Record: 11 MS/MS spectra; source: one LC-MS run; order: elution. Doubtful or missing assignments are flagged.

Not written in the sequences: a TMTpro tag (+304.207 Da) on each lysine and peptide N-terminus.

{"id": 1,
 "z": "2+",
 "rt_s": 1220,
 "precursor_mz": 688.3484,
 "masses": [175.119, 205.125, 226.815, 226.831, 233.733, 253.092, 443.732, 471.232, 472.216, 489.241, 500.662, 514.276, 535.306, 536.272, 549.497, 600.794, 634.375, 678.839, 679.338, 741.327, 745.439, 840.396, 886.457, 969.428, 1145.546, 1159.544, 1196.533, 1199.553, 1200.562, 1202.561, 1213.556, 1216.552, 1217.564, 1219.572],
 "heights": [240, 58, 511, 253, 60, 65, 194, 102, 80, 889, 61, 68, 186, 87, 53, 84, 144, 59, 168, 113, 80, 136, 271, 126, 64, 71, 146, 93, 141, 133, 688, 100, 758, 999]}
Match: TEVHDQGER picked at isotope +1 - high, 99%
Mods: only the fixed ones | Molecular formula: C50[13C]7H92N16[15N]2O21 | Share of listed intensity explained: 40% | Cleavages seen: 6 of 8 | Species: Bdellovibrio bacteriovorus | Order not shown by the fragments: H4-D5, Q6-G7
Interpreted peaks: 175.119 (y1+) | 489.241 (y4+) | 741.327 (y6+) | 840.396 (y7+) | 969.428 (y8+) | 535.306 (b2+) | 634.375 (b3+) | 886.457 (b5+) | 443.732 (b5++) | 536.272 (b7++) | 600.794 (b8++) | 471.232 (y4-H2O+) | 472.216 (y4-NH3+) | 678.839 (prec-H2O++) | 679.338 (prec-NH3++) | 253.092 (internal HD)

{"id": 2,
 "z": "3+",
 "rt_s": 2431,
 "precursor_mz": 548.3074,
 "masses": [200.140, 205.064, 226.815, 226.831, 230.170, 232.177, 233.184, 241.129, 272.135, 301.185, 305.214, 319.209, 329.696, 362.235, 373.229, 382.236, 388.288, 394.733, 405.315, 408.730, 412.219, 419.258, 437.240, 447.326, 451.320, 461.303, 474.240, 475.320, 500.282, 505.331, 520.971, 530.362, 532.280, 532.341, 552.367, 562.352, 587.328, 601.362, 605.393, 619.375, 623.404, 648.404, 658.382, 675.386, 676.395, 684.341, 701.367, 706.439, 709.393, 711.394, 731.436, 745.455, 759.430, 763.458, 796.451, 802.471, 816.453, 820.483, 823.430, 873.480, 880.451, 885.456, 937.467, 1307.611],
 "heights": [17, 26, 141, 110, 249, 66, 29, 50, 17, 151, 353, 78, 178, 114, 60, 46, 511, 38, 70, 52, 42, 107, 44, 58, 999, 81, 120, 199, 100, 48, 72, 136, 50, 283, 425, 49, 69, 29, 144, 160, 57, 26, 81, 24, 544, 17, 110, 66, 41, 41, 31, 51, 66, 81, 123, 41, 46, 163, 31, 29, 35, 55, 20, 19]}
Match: GIGSGM(ox)GGT(-h2o)ATK - fairly high, 90%
Mods: oxidation on M6 and dehydration on T9 | Molecular formula: C57[13C]14H121N15[15N]4O22S | Precursor error: -0.1 ppm | Share of listed intensity explained: 57% | Cleavages seen: 11 of 11 | Species: Bdellovibrio bacteriovorus | Order not shown by the fragments: none
Interpreted peaks: 451.320 (y1+) | 552.367 (y2+) | 623.404 (y3+) | 706.439 (y4+) | 763.458 (y5+) | 382.236 (y5++) | 820.483 (y6+) | 362.235 (b1+) | 475.320 (b2+) | 532.341 (b3+) | 619.375 (b4+) | 676.395 (b5+) | 823.430 (b6+) | 880.451 (b7+) | 937.467 (b8+) | 605.393 (y3-H2O+) | 745.455 (y5-H2O+) | 373.229 (y5-H2O++) | 802.471 (y6-H2O+) | 601.362 (b4-H2O+) | 658.382 (b5-H2O+) | 759.430 (b6-CH4SO+) | 816.453 (b7-CH4SO+) | 873.480 (b8-CH4SO+) | 447.326 (a2+) | 648.404 (a5+) | 205.064 (internal GM(ox)) | 305.214 (intact tag)

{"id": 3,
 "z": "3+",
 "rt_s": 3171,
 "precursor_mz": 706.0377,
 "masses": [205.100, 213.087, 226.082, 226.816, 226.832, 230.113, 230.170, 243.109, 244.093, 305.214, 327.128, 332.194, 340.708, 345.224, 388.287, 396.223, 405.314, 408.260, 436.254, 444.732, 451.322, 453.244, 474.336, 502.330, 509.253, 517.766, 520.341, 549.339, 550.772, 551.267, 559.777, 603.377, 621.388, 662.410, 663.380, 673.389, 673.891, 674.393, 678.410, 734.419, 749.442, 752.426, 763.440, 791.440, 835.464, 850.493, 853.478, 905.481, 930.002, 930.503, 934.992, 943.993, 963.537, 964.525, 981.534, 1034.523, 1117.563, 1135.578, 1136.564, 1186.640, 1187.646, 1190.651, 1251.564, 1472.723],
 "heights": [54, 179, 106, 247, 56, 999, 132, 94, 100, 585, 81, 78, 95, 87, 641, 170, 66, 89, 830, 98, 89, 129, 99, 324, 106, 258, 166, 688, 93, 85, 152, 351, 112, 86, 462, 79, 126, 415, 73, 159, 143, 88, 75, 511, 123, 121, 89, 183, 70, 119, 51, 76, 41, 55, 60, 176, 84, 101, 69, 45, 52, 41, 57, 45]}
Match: MINQNETMTSKPN - high, 99%
Mods: only the fixed ones | Molecular formula: C76[13C]14H152N20[15N]4O29S2 | Precursor error: -1.7 ppm | Share of listed intensity explained: 60% | Cleavages seen: 11 of 12 | Species: Bdellovibrio bacteriovorus | Specificity: one end was not made by the enzyme | Order not shown by the fragments: P12-N13
Interpreted peaks: 230.113 (y2+) | 662.410 (y3+) | 749.442 (y4+) | 850.493 (y5+) | 981.534 (y6+) | 436.254 (b1+) | 549.339 (b2+) | 663.380 (b3+) | 791.440 (b4+) | 905.481 (b5+) | 1034.523 (b6+) | 1135.578 (b7+) | 943.993 (b11++) | 213.087 (y2-NH3+) | 1117.563 (b7-H2O+) | 934.992 (b11-H2O++) | 408.260 (a1+) | 763.440 (a4+) | 226.082 (internal NE-H2O) | 243.109 (internal NQ) | 244.093 (internal NE) | 502.330 (internal SK-H2O) | 520.341 (internal SK) | 603.377 (internal TSK-H2O) | 621.388 (internal TSK) | 752.426 (internal MTSK) | 305.214 (intact tag)

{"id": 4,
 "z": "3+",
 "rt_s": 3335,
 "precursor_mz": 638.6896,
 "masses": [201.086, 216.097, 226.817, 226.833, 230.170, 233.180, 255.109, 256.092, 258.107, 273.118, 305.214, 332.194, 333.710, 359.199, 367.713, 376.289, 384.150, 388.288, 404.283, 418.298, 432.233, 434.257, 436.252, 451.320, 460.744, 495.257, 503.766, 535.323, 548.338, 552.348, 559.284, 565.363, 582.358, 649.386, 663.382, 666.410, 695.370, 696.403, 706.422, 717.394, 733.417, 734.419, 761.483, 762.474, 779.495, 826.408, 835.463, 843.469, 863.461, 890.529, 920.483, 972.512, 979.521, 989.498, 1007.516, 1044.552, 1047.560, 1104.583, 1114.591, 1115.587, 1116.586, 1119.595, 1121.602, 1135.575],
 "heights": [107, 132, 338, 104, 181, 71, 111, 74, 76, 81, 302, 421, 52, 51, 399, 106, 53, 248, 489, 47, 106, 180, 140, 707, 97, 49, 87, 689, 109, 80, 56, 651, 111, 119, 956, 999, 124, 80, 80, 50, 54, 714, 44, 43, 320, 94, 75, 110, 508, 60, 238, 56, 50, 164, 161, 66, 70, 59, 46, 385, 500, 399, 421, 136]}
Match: VMQAQ(deam)GSQLTNK - high, 99%
Mods: deamidation on Q5 | Molecular formula: C69[13C]14H142N18[15N]4O26S | Precursor error: -3.5 ppm | Share of listed intensity explained: 61% | Cleavages seen: 11 of 11 | Order not shown by the fragments: none
Interpreted peaks: 451.320 (y1+) | 565.363 (y2+) | 666.410 (y3+) | 333.710 (y3++) | 779.495 (y4+) | 404.283 (b1+) | 535.323 (b2+) | 663.382 (b3+) | 734.419 (b4+) | 863.461 (b5+) | 920.483 (b6+) | 1007.516 (b7+) | 1135.575 (b8+) | 548.338 (y2-NH3+) | 649.386 (y3-NH3+) | 761.483 (y4-H2O+) | 762.474 (y4-NH3+) | 890.529 (y5-NH3+) | 717.394 (b4-NH3+) | 989.498 (b7-H2O+) | 376.289 (a1+) | 706.422 (a4+) | 835.463 (a5+) | 979.521 (a7+) | 201.086 (internal AQ(deam)) | 216.097 (internal SQ) | 255.109 (internal GSQ-H2O) | 258.107 (internal AQ(deam)G) | 273.118 (internal GSQ) | 305.214 (intact tag)

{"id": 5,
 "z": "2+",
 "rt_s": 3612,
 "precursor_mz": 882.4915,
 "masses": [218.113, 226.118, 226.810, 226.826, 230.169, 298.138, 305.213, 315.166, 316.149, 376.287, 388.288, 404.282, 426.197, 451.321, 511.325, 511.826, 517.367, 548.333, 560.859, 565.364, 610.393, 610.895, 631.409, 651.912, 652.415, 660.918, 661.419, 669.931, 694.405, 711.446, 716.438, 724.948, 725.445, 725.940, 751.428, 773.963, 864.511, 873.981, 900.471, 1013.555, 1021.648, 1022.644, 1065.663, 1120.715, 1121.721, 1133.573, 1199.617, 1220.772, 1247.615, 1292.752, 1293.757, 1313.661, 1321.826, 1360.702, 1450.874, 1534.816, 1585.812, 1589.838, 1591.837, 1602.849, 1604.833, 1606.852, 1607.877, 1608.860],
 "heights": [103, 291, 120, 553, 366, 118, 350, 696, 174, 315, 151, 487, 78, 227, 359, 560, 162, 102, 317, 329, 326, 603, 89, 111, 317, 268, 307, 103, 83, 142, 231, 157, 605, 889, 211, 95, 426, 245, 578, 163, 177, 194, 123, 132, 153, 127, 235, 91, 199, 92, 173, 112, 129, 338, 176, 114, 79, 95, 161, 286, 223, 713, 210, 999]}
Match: VLNN(-nh3)GDLGENK - medium, 70%
Interpreted peaks: 451.321 (y1+) | 565.364 (y2+) | 694.405 (y3+) | 751.428 (y4+) | 864.511 (y5+) | 1133.573 (y8+) | 1247.615 (y9+) | 1360.702 (y10+) | 404.282 (b1+) | 517.367 (b2+) | 631.409 (b3+) | 900.471 (b6+) | 1013.555 (b7+) | 1199.617 (b9+) | 1313.661 (b10+) | 548.333 (y2-NH3+) | 376.287 (a1+) | 873.981 (prec-NH3++) | 305.213 (intact tag)

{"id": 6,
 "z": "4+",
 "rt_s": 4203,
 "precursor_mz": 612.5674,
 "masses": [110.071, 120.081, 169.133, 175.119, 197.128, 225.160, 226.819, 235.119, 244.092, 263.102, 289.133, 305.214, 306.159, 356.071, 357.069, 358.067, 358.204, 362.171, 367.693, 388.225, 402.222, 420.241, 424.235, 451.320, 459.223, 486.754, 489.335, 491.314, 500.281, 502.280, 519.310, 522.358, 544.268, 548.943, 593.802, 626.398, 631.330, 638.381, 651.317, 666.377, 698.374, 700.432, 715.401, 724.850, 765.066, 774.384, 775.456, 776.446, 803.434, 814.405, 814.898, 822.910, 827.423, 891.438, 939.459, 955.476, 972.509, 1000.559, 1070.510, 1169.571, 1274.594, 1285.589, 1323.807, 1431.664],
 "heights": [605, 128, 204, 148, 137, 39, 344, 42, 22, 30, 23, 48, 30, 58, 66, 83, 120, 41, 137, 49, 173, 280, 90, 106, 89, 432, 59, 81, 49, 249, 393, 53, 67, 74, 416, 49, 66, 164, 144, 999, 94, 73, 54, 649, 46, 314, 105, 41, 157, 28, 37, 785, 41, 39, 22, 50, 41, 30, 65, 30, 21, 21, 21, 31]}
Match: DVFHPVFDVDQQ(deam)GRPVMR - fairly high, 95%
Mods: deamidation on Q12 | Molecular formula: C103[13C]7H168N28[15N]2O31S | Precursor error: +0.7 ppm | Share of listed intensity explained: 83% | Cleavages seen: 14 of 17 | Order not shown by the fragments: Q11-Q12, G13-R14, P15-V16
Interpreted peaks: 175.119 (y1+) | 306.159 (y2+) | 502.280 (y4+) | 715.401 (y6+) | 358.204 (y6++) | 972.509 (y8+) | 486.754 (y8++) | 544.268 (y9++) | 593.802 (y10++) | 651.317 (y11++) | 724.850 (y12++) | 774.384 (y13++) | 822.910 (y14++) | 548.943 (y14+++) | 891.438 (y15++) | 420.241 (b1+) | 519.310 (b2+) | 666.377 (b3+) | 803.434 (b4+) | 402.222 (b4++) | 500.281 (b6++) | 631.330 (b8++) | 289.133 (y2-NH3+) | 698.374 (y6-NH3+) | 827.423 (y7-NH3+) | 955.476 (y8-NH3+) | 1070.510 (y9-NH3+) | 1169.571 (y10-NH3+) | 1431.664 (y12-NH3+) | 491.314 (a2+) | 638.381 (a3+) | 169.133 (internal PV-CO) | 197.128 (internal PV) | 235.119 (internal HP) | 244.092 (internal DQ) | 263.102 (internal FD) | 362.171 (internal VFD) | 459.223 (internal PVFD) | 110.071 (imm. H) | 120.081 (imm. F) | 305.214 (intact tag)

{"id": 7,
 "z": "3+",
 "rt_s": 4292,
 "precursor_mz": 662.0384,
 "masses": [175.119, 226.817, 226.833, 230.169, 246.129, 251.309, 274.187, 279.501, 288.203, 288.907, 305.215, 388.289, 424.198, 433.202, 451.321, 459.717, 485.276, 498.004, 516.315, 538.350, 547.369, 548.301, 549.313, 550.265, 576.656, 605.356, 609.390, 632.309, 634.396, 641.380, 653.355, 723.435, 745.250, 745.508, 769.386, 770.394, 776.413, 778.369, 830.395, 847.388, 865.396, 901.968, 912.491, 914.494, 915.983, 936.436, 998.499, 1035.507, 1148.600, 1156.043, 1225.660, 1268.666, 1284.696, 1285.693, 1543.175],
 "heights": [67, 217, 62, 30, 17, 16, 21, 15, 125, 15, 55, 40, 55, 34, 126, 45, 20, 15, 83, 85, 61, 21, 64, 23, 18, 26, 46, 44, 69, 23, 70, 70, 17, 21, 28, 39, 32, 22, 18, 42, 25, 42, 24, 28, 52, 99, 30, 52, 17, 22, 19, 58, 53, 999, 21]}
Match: FD(-h2o)DNSAVLINASK - low, 40%; alternatively FDD(-h2o)NSAVLINASK - low, 40%
Species: Bdellovibrio bacteriovorus
Interpreted peaks for the leading candidate: 451.321 (y1+) | 538.350 (y2+) | 609.390 (y3+) | 723.435 (y4+) | 778.369 (b4+) | 865.396 (b5+) | 936.436 (b6+) | 1035.507 (b7+) | 1148.600 (b8+) | 847.388 (b5-H2O+) | 305.215 (intact tag)

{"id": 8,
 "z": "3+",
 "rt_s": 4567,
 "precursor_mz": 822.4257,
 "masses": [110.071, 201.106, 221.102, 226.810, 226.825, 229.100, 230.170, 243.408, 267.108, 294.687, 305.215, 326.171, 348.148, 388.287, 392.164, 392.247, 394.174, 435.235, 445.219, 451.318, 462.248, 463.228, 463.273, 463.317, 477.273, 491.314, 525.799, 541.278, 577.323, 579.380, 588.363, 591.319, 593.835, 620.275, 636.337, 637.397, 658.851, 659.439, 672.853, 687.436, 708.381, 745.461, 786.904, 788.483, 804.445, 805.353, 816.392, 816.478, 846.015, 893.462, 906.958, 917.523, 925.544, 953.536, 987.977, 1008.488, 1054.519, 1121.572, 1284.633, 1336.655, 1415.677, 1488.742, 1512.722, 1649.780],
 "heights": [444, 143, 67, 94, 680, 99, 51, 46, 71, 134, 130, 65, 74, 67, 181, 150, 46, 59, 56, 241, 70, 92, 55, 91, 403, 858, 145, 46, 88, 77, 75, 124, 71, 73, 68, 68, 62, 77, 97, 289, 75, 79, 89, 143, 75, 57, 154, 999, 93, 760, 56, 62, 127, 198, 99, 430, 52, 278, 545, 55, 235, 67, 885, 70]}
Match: SVPVQ(deam)HPMYIDGQFVTWR - high, 99%
Mods: deamidation on Q5 | Molecular formula: C108[13C]7H170N26[15N]2O30S | Precursor error: +0.8 ppm | Share of listed intensity explained: 77% | Cleavages seen: 13 of 17 | Order not shown by the fragments: G12-Q13, F14-V15, T16-R18
Interpreted peaks: 462.248 (y3+) | 708.381 (y5+) | 893.462 (y7+) | 1008.488 (y8+) | 1121.572 (y9+) | 1284.633 (y10+) | 1415.677 (y11+) | 1512.722 (y12+) | 1649.780 (y13+) | 987.977 (y16++) | 392.247 (b1+) | 491.314 (b2+) | 588.363 (b3+) | 687.436 (b4+) | 816.478 (b5+) | 953.536 (b6+) | 477.273 (b6++) | 525.799 (b7++) | 591.319 (b8++) | 672.853 (b9++) | 786.904 (b11++) | 445.219 (y3-NH3+) | 816.392 (y13-H2O++) | 463.317 (a2+) | 659.439 (a4+) | 788.483 (a5+) | 925.544 (a6+) | 201.106 (internal PM-CO) | 229.100 (internal PM) | 267.108 (internal Q(deam)H) | 326.171 (internal PVQ(deam)) | 392.164 (internal PMY) | 463.228 (internal PVQ(deam)H) | 620.275 (internal PMYID) | 110.071 (imm. H) | 305.215 (intact tag)

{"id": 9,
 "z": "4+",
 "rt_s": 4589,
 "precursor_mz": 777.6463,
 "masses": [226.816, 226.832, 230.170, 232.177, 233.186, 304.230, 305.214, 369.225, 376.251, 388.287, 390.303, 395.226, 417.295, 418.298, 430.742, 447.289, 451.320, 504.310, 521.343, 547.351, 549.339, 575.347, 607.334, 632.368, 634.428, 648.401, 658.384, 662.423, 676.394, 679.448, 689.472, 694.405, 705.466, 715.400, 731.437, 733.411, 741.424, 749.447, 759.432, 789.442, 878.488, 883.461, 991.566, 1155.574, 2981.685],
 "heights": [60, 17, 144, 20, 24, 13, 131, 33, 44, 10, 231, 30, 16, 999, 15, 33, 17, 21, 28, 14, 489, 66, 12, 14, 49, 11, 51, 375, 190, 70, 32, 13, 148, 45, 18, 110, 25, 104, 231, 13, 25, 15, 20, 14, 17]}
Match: NSTLSALMPSETSSQISNATNGIEPPR picked at isotope +1 - low, 60%
Interpreted peaks: 369.225 (y3+) | 883.461 (y8+) | 1155.574 (y11+) | 607.334 (b3+) | 878.488 (b6+) | 991.566 (b7+) | 789.442 (b5-H2O+) | 305.214 (intact tag)

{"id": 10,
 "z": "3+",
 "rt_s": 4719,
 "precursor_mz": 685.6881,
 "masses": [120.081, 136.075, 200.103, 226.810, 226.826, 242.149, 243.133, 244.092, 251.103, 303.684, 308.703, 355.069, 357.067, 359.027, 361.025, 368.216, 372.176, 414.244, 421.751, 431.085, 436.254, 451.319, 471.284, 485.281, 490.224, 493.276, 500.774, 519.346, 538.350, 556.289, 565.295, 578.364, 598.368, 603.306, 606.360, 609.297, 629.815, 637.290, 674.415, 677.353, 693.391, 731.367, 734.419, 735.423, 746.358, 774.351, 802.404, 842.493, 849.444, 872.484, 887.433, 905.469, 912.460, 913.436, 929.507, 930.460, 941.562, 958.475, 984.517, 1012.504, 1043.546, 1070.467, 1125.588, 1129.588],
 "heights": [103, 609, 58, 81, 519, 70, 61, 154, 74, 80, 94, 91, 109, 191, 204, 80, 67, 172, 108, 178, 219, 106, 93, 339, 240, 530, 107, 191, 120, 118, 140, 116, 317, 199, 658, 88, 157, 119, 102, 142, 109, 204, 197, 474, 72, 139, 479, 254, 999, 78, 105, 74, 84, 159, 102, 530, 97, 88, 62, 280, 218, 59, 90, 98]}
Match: MGLQN(deam)YLQAQIREEG - high, 98%
Mods: deamidation on N5 | Molecular formula: C82[13C]7H144N22[15N]2O29S | Precursor error: -0.1 ppm | Share of listed intensity explained: 50% | Cleavages seen: 11 of 14 | Order not shown by the fragments: R12-G15
Interpreted peaks: 490.224 (y4+) | 603.306 (y5+) | 731.367 (y6+) | 802.404 (y7+) | 930.460 (y8+) | 1043.546 (y9+) | 436.254 (b1+) | 493.276 (b2+) | 606.360 (b3+) | 734.419 (b4+) | 849.444 (b5+) | 1012.504 (b6+) | 1125.588 (b7+) | 912.460 (y8-H2O+) | 913.436 (y8-NH3+) | 578.364 (a3+) | 984.517 (a6+) | 200.103 (internal QA) | 242.149 (internal LQ) | 244.092 (internal QN(deam)) | 136.075 (imm. Y)

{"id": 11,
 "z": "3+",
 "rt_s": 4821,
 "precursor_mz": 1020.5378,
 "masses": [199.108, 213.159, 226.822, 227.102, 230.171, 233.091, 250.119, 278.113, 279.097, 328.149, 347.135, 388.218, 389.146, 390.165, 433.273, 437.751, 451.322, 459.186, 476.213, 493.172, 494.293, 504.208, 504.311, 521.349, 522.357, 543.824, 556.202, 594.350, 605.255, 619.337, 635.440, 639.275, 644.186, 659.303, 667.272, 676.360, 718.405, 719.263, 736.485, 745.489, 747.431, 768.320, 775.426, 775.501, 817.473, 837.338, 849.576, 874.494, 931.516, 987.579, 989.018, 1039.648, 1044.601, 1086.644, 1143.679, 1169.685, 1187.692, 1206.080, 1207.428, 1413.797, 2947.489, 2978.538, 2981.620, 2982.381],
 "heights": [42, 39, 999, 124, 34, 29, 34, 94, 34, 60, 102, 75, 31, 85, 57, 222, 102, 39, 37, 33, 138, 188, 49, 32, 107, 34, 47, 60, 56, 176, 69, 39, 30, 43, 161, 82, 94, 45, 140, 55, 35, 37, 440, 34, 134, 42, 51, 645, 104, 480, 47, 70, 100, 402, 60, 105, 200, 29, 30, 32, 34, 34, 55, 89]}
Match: GEQVVNIGSQDM(ox)NDDVWLTLAK picked at isotope +3 - low, 60%; alternatively GEQVVNIGSQDMNDDVW(ox)LTLAK picked at isotope +3 - very low, 30%
Interpreted peaks for the leading candidate: 451.322 (y1+) | 522.357 (y2+) | 635.440 (y3+) | 736.485 (y4+) | 849.576 (y5+) | 619.337 (b3+) | 718.405 (b4+) | 817.473 (b5+) | 931.516 (b6+) | 1044.601 (b7+)

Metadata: Cleavage enzyme: trypsin. The spectra were recorded on Orbitrap Fusion Lumos.